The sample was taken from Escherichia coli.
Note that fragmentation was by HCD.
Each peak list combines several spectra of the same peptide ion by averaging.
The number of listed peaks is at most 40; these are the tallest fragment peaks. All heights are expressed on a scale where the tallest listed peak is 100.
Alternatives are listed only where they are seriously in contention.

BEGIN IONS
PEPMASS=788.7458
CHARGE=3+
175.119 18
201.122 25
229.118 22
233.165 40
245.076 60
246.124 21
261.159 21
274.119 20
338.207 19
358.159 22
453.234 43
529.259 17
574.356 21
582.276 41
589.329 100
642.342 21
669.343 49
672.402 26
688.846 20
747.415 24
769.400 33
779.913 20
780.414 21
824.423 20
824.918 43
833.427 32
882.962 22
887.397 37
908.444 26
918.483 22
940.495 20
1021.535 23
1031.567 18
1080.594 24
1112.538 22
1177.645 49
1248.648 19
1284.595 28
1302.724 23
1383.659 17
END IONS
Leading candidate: GLMVSFGN[+0.9840]SSGAVTGVNLGILNQK
Assignment confidence: doubtful
Runners-up: GLMVSFGNSSGAVTGVN[+0.9840]LGILNQK, doubtful; MDVRQSIHSAHAKTLDTQGLR, doubtful
Fragment ions for the leading candidate: y6+ (672.402)